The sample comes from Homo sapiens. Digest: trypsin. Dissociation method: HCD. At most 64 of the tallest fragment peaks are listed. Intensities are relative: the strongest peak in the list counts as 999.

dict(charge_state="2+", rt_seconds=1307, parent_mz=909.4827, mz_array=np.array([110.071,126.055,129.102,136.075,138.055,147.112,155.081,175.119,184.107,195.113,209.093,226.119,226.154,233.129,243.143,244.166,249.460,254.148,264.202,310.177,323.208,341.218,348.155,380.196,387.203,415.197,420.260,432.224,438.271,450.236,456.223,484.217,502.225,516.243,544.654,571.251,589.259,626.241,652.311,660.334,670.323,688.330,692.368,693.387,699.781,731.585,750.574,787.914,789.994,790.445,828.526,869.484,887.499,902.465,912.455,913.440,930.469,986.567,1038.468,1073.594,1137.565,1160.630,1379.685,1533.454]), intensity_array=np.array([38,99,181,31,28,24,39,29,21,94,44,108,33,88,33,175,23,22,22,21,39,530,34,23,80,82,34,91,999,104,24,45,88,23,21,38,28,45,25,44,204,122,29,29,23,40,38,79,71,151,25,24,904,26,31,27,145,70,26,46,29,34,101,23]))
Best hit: NKPGPYSSVPPPSAPPPK via the M+1 peak - probable, 90%
Mods: none
Monoisotopic mass: 1815.9519 Da
Explained intensity: 72%
Cleavages seen: 11 of 17
Protein: Nucleolar and coiled-body phosphoprotein 1 (NOLC1, Q14978)
Position in protein: 284-301
Residues whose order the peaks leave open: N1-K2, P3-Y6, P12-A14
Fragment matches: 129.10 y1-18; 136.08 Imm-Y; 147.11 y1; 155.08 int. PG; 195.11 int. PP; 226.12 b2-17; 226.15 y2-18; 243.14 b2; 244.17 y2; 323.21 y3-18; 341.22 y3; 348.16 int. PYS; 380.20 b4-17; 415.20 int. PGPY; 420.26 y4-18; 438.27 y4; 450.24 int. PPPSA; 589.26 int. PGPYSS; 693.39 y7; 787.91 y16(2+); 790.45 y8; 869.48 y9-18; 887.50 y9; 912.46 b9-18; 913.44 b9-17; 930.47 b9; 986.57 y10; 1073.59 y11; 1160.63 y12; 1379.69 b14